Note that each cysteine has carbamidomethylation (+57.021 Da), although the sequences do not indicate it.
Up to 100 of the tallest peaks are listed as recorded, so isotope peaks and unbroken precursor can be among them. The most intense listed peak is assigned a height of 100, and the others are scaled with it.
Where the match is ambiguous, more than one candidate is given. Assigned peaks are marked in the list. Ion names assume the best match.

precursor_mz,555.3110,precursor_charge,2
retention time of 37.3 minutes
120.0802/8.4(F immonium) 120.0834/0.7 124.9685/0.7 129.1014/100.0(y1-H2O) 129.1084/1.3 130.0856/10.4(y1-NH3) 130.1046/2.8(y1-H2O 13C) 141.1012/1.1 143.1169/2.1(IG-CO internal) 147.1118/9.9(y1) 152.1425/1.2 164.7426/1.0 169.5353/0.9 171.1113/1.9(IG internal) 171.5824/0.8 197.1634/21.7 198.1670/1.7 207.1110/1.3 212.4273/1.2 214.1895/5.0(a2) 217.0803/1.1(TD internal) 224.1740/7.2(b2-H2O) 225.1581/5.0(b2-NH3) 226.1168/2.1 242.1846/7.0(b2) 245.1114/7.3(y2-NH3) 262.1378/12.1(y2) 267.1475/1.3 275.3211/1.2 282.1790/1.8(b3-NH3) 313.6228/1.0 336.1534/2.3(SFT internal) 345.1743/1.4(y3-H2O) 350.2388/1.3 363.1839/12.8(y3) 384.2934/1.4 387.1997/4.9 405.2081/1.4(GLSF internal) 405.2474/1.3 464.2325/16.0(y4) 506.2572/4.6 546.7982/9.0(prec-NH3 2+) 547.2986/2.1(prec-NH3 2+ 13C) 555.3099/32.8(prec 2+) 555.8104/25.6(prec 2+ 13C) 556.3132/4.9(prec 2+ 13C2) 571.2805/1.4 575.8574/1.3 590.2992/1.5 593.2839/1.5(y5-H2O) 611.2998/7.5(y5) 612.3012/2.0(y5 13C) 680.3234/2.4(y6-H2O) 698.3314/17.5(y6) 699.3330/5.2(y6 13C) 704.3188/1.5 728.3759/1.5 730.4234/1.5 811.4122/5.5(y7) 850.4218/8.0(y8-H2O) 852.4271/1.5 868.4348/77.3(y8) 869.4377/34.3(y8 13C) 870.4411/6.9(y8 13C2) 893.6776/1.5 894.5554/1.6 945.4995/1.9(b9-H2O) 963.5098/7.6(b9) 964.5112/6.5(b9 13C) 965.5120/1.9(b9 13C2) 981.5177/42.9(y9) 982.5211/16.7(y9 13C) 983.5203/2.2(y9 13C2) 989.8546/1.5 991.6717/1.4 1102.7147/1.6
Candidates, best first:
#1 KIGLSFTTDK: probable
Chemical formula: C50H84N12O16 | Monoisotopic mass: 1108.6128 Da | Precursor error: -4.8 ppm | Bond coverage: 9 of 9 | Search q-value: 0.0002 | Protein match: Dolichyl-diphosphooligosaccharide--protein glycosyltransferase subunit WBP1 (WBP1, P33767) | Residues: 361-370 | Precursor neutral mass: 1108.607 Da | Residues the ladder does not order: none

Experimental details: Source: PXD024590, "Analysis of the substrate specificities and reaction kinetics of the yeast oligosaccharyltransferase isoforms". Species of origin: Saccharomyces cerevisiae. The sample: strain: BY4742 derivative; material: purified oligosaccharyltransferase complex; genotype: OST3 complex only (ost6 deletion, OST3 overexpression, OST4-1D4 tag); extract: tryptic peptides, EndoH deglycosylated. Proteolysis: trypsin. The instrument in this experiment was Q Exactive; ions were fragmented by HCD.